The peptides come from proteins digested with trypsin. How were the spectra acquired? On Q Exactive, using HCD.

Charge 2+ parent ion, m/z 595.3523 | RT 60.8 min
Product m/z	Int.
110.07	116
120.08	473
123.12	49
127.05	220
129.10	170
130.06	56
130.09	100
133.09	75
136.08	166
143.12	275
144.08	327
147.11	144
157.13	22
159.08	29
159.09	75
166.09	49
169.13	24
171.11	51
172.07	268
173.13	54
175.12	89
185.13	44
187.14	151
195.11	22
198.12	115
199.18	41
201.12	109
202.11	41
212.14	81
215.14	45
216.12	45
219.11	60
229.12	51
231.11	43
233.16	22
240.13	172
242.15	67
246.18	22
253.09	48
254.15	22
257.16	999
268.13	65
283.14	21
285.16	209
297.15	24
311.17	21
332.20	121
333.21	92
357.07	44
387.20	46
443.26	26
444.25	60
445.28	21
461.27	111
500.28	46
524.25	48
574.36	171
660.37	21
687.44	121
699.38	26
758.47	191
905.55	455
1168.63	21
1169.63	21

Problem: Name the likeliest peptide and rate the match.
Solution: [+57.0215]-NIFAILQSVK
P(correct): 0.85

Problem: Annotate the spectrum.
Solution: 147.11: y1, 246.18: y2, 333.21: y3, 461.27: y4, 574.36: y5, 687.44: y6, 758.47: y7, 905.55: y8, 172.07: b1, 285.16: b2, 129.10: y1-H2O, 130.09: y1-NH3, 443.26: y4-H2O, 444.25: y4-NH3, 268.13: b2-NH3, 144.08: a1, 257.16: a2, 157.13: int. AI-CO, 185.13: int. AI, 219.11: int. FA, 242.15: int. LQ, 332.20: int. IFA, 445.28: int. IFAI, 120.08: F immonium

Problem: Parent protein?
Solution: Parafibromin (CDC73, Q6P1J9), residues 248 to 257.

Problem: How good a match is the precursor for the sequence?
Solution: The m/z calculates to 595.3506, so the error is +2.8 ppm.